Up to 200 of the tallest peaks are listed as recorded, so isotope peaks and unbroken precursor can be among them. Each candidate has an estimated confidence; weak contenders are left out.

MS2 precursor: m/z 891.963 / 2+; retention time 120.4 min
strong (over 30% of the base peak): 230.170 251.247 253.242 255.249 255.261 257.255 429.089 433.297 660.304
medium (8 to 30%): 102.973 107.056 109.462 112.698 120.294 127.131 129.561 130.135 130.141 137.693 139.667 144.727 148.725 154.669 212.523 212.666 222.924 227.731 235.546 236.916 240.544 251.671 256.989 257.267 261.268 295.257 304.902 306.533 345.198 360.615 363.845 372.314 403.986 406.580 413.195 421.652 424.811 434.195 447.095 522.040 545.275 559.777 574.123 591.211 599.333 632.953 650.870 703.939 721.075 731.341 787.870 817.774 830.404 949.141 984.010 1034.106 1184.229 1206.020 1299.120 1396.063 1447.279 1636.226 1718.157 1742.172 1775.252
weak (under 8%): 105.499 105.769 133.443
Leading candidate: [TMT6plex]-DAEDAVYELDGK[TMT6plex]
ID confidence: probable, 90%
Lower-ranked matches: -
Molecular formula: C72[13C]8H125N15[15N]2O28
Bond coverage: 6 of 11
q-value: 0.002
Order not fixed by the main ion series: A2-E3, Y7-D10, G11-K12
Peak labels:
* 127.131 = reporter
* 130.135 = reporter
* 130.141 = reporter
* 230.170 = intact tag
* 345.198 = b1
* 433.297 = y2
* 545.275 = b3
* 660.304 = b4
* 731.341 = b5
* 830.404 = b6

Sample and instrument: Sample from Cyprinodon variegatus. Sample details: run type: fraction series; material: liver; sex: male; TMT mix: 5 ethinyl estradiol 100 ng/L pools and 5 solvent control (DMSO) pools; time: 7 days exposure. The digesting enzyme was trypsin. The measurements were made on LTQ Orbitrap Elite.